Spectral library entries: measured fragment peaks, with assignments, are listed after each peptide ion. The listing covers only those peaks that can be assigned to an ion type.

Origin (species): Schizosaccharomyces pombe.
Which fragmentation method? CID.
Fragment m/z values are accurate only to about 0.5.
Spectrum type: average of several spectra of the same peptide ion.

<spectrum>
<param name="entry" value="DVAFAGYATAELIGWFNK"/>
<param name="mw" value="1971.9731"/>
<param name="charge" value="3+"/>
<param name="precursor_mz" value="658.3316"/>
<productMz>215.2 408.2 415.2 549.2 561.3 594.2 605.1 651.3 690.3 724.1 735.5 747.3 764.3 783.5 844.4 856.9 880.1</productMz>
<int>116 205 98 89 120 429 95 391 201 289 335 60 114 269 288 230 999</int>
<ann>"b2" "y3" "b4-H2O" "b11^2" "b6" "y4" "b12^2" "y5" "b14^2" "b7" "y13^2" "y6-NH3" "y6" "b15^2" "y15^2" "b16^2" "y16^2"</ann>
</spectrum>
Confidence: high